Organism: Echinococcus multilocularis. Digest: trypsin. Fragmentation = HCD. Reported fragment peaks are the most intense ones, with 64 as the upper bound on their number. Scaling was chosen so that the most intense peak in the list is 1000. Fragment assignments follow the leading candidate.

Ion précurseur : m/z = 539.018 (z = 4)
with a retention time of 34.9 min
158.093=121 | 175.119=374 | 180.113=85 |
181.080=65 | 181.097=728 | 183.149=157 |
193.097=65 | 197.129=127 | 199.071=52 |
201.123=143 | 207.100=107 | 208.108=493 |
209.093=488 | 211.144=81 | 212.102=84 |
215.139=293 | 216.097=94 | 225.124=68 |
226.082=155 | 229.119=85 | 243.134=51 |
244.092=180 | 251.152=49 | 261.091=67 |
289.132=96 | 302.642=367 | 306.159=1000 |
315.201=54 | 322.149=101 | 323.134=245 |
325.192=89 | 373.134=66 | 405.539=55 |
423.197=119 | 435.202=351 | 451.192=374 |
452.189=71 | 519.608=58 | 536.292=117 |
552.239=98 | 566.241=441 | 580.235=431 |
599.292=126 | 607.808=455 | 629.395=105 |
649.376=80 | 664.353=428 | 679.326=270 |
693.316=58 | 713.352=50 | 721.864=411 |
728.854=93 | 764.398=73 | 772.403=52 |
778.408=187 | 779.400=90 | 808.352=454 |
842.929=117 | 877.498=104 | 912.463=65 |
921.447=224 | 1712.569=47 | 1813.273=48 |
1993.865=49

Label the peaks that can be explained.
{"y1+ +R": 175.119, "y2+ +M": 306.159, "y3+ +E": 435.202, "y4+ +M": 566.241, "y5+ +I": 679.326, "y7+ +IE": 921.447, "y9++ +HR": 607.808, "y9+++": 405.539, "y10++ +L": 664.353, "y11++ +D": 721.864, "y12++ +L": 778.408, "y13++ +E": 842.929, "y1-NH3+": 158.093, "y2-NH3+": 289.132, "y9-NH3++": 599.292, "y11-NH3++": 713.352, "b2-H2O+": 208.108, "b2-NH3+": 209.093, "b3-H2O+": 322.149, "b3-NH3+": 323.134, "b4-H2O+": 451.192, "b5-H2O+": 580.235, "b6-H2O+": 693.316, "b7-H2O+": 808.352, "b12-H2O++": 728.854, "int LD-CO": 201.123, "int PN": 212.102, "int EL-CO": 215.139, "int NE-CO": 216.097, "int EL-H2O": 225.124, "int NE-H2O": 226.082, "int LD": 229.119, "int EL": 243.134, "int NE": 244.092, "int LH": 251.152, "int ME": 261.091, "int NEE": 373.134, "int HRIE": 536.292}

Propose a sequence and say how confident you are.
{"QPNEELDLHRIEIMEMR": 0.99}

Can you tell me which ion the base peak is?
The identity of the m/z 306.159 peak is y2+: the last 2 residues (MR), charge 1+.

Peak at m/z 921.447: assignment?
That peak, m/z 921.447, is y7+: the last 7 residues (IEIMEMR), charge 1+.

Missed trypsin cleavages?
1 skipped, after R10.